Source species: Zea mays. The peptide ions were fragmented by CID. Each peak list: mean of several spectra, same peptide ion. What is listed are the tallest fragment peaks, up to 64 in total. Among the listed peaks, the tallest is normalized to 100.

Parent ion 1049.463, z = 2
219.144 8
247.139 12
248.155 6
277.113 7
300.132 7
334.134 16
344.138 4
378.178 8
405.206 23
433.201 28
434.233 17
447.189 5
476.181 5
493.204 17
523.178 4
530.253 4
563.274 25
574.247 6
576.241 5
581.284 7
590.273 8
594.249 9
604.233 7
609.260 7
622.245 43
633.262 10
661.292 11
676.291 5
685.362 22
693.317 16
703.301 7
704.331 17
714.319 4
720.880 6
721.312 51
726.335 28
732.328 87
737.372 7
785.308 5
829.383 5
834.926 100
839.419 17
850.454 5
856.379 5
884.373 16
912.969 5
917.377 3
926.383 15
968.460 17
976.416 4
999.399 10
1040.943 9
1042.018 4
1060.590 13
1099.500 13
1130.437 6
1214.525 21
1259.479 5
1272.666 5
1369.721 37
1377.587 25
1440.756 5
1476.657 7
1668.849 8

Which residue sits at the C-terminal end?
It is lysine (K).

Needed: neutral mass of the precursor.
2096.911 Da, from (m/z − 1.00728) × 2.

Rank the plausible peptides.
FVMDEVYDMELYEWTK - 99%

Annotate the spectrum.
248.16 [y2]; 434.23 [y3]; 563.27 [y4]; 726.34 [y5]; 839.42 [y6]; 968.46 [y7]; 1099.50 [y8]; 1214.53 [y9]; 1377.59 [y10]; 1476.66 [y11]; 926.38 [y14^2]; 247.14 [b2]; 378.18 [b3]; 493.20 [b4]; 622.25 [b5]; 721.31 [b6]; 884.37 [b7]; 999.40 [b8]; 1130.44 [b9]; 1259.48 [b10]; 917.38 [y14-H2O^2]; 604.23 [b5-H2O]; 703.30 [b6-H2O]; 219.14 [a2]; 594.25 [a5]; 693.32 [a6]; 856.38 [a7]; 1040.94 [parent-NH3^2]; 344.14 [int. DEV]

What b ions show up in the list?
b2, b3, b4, b5, b6, b7, b8, b9 and b10.

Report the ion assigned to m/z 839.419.
The ion y6 accounts for m/z 839.419: the last 6 residues (LYEWTK), charge 1+.